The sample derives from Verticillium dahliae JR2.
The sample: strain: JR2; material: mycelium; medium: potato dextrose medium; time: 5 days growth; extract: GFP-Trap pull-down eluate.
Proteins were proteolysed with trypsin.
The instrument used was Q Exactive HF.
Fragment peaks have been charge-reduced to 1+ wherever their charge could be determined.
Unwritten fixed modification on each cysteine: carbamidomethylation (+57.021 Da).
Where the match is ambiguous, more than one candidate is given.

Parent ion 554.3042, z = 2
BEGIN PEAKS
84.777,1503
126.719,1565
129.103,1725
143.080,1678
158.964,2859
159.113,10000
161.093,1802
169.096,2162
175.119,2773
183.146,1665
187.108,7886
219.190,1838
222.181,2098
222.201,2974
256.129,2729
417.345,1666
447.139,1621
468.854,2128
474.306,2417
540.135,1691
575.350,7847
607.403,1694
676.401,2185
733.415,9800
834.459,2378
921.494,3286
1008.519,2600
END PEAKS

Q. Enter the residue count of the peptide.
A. 11 amino acid residues.

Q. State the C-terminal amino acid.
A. Arginine, written R.

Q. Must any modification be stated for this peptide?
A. No.

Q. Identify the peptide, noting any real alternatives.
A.
1. VSSTGTTVTVR (prob. 0.99)

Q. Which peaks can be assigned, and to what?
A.
a2	159.11
b2-H2O	169.10
y1	175.12
b2	187.11
b3-H2O	256.13
y4	474.31
y5	575.35
y6	676.40
y7	733.42
y8	834.46
y9	921.49
y10	1008.52